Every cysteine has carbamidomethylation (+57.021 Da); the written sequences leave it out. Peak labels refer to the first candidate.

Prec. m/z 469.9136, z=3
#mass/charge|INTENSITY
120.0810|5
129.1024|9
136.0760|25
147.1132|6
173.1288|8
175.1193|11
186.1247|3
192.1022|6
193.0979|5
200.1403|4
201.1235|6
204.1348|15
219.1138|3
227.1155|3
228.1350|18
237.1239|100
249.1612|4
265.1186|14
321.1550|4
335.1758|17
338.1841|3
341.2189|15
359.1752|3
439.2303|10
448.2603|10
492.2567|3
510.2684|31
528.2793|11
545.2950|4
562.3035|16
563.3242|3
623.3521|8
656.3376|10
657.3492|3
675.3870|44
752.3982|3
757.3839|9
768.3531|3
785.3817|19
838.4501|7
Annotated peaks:
175.1193	y1
338.1841	y2
439.2303	y3
510.2684	y4
623.3521	y5
752.3982	y6
528.2793	b4
656.3376	b5
785.3817	b6
321.1550	y2-NH3
492.2567	y4-H2O
768.3531	b6-NH3
757.3839	a6
136.0760	Y immonium
Shortlist:
1. [Formyl]-TRLEQEIATYR (70%)
2. T[Formyl]RLEQEIATYR (5%)
These differ only in where the modification sits.
Precursor neutral mass: 1406.719 Da

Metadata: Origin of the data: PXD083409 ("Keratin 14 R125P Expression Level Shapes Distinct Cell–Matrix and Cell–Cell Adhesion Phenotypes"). Sample from Homo sapiens. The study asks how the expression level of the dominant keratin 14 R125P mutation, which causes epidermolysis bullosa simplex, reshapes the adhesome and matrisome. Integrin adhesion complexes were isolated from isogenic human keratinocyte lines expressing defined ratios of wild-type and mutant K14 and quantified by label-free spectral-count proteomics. The sample was digested using trypsin. Acquired on Q Exactive HF.